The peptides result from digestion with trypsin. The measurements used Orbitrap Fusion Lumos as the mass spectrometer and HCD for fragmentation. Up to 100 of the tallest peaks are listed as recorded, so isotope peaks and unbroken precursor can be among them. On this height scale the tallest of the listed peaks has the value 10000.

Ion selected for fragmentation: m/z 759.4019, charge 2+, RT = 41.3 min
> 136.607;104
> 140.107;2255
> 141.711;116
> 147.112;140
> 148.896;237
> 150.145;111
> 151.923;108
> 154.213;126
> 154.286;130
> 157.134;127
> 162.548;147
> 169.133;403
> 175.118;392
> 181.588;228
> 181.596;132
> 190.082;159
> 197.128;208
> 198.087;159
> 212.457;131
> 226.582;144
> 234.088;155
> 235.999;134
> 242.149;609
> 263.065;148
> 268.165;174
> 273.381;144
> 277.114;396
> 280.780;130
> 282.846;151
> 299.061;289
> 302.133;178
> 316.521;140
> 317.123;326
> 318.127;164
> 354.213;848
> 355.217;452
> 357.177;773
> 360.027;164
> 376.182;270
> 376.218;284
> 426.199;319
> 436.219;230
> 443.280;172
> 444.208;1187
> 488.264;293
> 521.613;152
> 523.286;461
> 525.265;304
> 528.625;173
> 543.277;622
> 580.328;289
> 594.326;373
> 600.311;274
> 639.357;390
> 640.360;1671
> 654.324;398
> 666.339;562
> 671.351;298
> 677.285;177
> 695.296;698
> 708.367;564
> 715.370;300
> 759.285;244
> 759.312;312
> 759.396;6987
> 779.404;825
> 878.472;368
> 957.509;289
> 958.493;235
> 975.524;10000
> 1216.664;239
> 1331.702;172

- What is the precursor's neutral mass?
  Computed: 1516.789 Da. Method: (m/z − 1.00728) × 2.

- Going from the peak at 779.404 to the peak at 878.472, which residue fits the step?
  Observed difference: 99.068. Matching residue: valine (V). Residue mass: 99.068.

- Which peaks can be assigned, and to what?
  - y1 +K, 147.112
- y4 +ASA, 376.218
- y5 +F, 523.286
- y6 +A, 594.326
- y7 +N, 708.367
- y8 +A, 779.404
- y9 +V, 878.472
- y10 +P, 975.524
- y10 2+, 488.264
- y11 2+ +K[Propionyl], 580.328
- y12 +G, 1216.664
- y13 +D, 1331.702
- b3 +VSD, 302.133
- b5 +GK[Propionyl], 543.277
- y10-H2O, 957.509
- y10-NH3, 958.493
- b5-H2O, 525.265
- prec 2+, 759.396
- internal PV-CO, 169.133
- internal PV, 197.128
- internal GK[Propionyl], 242.149
- internal PVA, 268.165
- internal DGK[Propionyl], 357.177
- internal SDGK[Propionyl], 444.208
- internal PVANAF, 600.311

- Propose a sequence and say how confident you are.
  VSDGK[Propionyl]PVANAFASAK (0.90)

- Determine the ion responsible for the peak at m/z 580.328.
  m/z 580.328 is due to y11 2+, that is, the last 11 residues (KPVANAFASAK), charge 2+.

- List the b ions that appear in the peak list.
  b3 and b5.

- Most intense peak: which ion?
  m/z 975.524: y10, the last 10 residues (PVANAFASAK), charge 1+.

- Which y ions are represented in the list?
  y1, y4, y5, y6, y7, y8, y9, y10, y11, y12 and y13.